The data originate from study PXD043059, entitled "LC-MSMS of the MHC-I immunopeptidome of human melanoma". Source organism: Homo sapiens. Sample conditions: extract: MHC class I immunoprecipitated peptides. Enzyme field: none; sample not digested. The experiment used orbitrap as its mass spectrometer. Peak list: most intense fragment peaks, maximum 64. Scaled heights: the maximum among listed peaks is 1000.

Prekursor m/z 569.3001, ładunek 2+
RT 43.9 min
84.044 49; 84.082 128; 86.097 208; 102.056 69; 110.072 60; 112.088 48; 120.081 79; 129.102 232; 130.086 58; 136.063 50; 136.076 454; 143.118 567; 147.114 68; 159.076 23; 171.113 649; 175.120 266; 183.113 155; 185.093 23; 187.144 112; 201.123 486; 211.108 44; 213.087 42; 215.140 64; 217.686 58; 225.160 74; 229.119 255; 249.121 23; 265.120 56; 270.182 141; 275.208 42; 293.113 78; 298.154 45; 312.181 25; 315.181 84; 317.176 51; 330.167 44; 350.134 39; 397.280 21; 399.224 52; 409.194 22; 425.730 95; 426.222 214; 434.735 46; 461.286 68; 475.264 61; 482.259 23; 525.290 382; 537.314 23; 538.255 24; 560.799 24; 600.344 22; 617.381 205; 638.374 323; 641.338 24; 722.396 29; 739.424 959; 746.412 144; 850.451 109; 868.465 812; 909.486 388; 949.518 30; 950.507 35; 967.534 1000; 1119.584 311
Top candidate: EVYEGVWKK - almost certain, 99%
Molecular formula: C54H80N12O15
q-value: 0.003
From protein: Tyrosine-protein kinase ABL1 (ABL1, P00519)
Organism: Homo sapiens
Measured neutral mass: 1136.586 Da
Residues the ladder does not order: E1-V2, G5-V6
Fragment matches: 201.123 is a2; 136.076 is Y immonium; 909.486 is y7; 229.119 is b2; 129.102 is y1-H2O; 617.381 is y5; 746.412 is y6; 84.082 is K-NH3 immonium; 102.056 is a1; 147.114 is y1; 461.286 is y3; 130.086 is y1-NH3; 84.044 is E-H2O immonium; 211.108 is b2-H2O; 275.208 is y2; 350.134 is internal YEG; 600.344 is y5-NH3
Probably co-isolated: AVVETLVNHR, charge 2, m/z 569.32; its peaks: 171.113 is b2; 175.120 is y1; 270.182 is b3; 312.181 is y2; 399.224 is b4; 426.222 is y3; 525.290 is y4; 638.374 is y5; 739.424 is y6; 868.465 is y7; 967.534 is y8